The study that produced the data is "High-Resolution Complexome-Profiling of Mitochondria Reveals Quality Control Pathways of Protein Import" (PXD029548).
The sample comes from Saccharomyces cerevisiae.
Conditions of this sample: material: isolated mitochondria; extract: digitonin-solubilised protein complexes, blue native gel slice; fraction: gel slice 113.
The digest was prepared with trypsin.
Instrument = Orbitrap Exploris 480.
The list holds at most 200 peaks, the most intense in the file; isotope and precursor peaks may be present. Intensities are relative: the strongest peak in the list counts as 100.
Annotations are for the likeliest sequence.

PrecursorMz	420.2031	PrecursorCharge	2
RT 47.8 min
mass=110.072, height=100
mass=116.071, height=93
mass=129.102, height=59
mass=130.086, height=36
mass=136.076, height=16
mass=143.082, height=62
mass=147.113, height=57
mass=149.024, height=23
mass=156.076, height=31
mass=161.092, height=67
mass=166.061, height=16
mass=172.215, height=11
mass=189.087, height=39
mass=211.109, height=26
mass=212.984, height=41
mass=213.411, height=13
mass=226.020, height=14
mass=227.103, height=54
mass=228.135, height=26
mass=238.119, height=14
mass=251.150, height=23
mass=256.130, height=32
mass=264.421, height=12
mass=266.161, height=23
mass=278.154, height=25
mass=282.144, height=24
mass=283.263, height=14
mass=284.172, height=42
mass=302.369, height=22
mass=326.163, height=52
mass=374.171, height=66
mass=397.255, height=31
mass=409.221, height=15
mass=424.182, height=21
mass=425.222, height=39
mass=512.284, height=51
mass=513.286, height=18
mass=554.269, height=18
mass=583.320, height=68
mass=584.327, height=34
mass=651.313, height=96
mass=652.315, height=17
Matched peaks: 147.113 y1 +K, 278.154 y2 +M, 425.222 y3 +F, 554.269 y4 +E, 651.313 y5 +P, 326.163 y5(2+), 189.087 b2 +ST, 129.102 y1-H2O, 130.086 y1-NH3, 161.092 a2, 374.171 int. PEF, 652.315 y5 13C
Leading candidate: STPEFMK (confident, 99%)
Mods: none
Chemical formula: C37H58N8O12S
Monoisotopic mass: 838.3895 Da
Precursor mass error: +2.6 ppm
Explained intensity: 37%
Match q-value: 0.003
From protein: Large ribosomal subunit protein uL24m (MRPL40, P36534)
Residues: 37-43
Taxon: Saccharomyces cerevisiae
Neutral mass: 838.392 Da
Order not fixed by the main ion series: S1-T2